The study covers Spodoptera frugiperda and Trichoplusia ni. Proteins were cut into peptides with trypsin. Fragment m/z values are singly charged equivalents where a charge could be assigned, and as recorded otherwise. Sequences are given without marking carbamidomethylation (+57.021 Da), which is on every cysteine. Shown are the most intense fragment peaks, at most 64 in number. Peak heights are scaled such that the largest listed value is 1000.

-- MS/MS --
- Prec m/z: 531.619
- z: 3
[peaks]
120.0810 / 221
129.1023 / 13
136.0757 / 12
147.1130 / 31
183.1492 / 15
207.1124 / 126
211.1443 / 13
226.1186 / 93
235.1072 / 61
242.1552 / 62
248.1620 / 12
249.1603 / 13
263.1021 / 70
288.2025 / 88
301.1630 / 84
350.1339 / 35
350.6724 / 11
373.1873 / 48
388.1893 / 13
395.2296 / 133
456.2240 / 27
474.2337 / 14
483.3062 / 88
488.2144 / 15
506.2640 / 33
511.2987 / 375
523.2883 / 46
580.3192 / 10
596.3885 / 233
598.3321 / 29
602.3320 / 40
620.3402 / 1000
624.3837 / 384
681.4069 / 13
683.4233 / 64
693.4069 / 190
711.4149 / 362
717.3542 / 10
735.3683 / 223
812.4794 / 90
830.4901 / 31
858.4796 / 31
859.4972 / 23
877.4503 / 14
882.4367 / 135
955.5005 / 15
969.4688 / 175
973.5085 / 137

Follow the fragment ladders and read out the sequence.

The uncharged mass of the precursor at m/z 531.619 (3+) is 1591.835 Da.

y series | from C-terminus | start H2O + H+ (19.018):
y1 147.1130: +128.0952 = K
y2 248.1620: +101.0490 = T
y3 395.2296: +147.0676 = F
y4 523.2883: +128.0587 = Q
y5 620.3402: +97.0519 = P
y6 735.3683: +115.0281 = D
y7 882.4367: +147.0684 = F
y8 969.4688: +87.0321 = S
What is left from the last y ion to MH+: 623.37 = an open gap

For the b series, read from the N-terminus and start from a proton (1.007):
b? 301.1630: +300.1557 = an open gap
b? 511.2987: +210.1357 = a gap (could be L/I + P, in either order)
b? 624.3837: +113.0850 = L/I
b? 711.4149: +87.0312 = S
b? 858.4796: +147.0647 = F
b? 973.5085: +115.0289 = D

The steps fix [gap 300.1557][gap 210.1357]LSFDPQFTK, where a mass stands for residues that they leave open. Any L could be I.

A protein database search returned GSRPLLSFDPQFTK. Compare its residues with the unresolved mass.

- GSR: calculated 300.155, observed 300.1557
- PL: calculated 210.137, observed 210.1357
Total: 1591.836 Da calculated, 1591.835 Da from the precursor.

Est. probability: 0.99
Assignments: 147.11 (y(1)), 248.16 (y(2)), 395.23 (y(3)), 523.29 (y(4)), 620.34 (y(5)), 735.37 (y(6)), 882.44 (y(7)), 969.47 (y(8)), 301.16 (b(3)), 511.30 (b(5)), 624.38 (b(6)), 711.41 (b(7)), 858.48 (b(8)), 973.51 (b(9)), 129.10 (y(1)-18), 506.26 (y(4)-17), 602.33 (y(5)-18), 717.35 (y(6)-18), 693.41 (b(7)-18), 955.50 (b(9)-18), 483.31 (a(5)), 596.39 (a(6)), 683.42 (a(7)), 830.49 (a(8)), 183.15 (int(PL-28)), 207.11 (int(SF-28)), 211.14 (int(PL)), 226.12 (int(PQ)), 235.11 (int(SF)), 263.10 (int(FD)), 350.13 (int(SFD)), 373.19 (int(PQF)), 474.23 (int(PQFT)), 488.21 (int(FDPQ)), 120.08 (imm(F))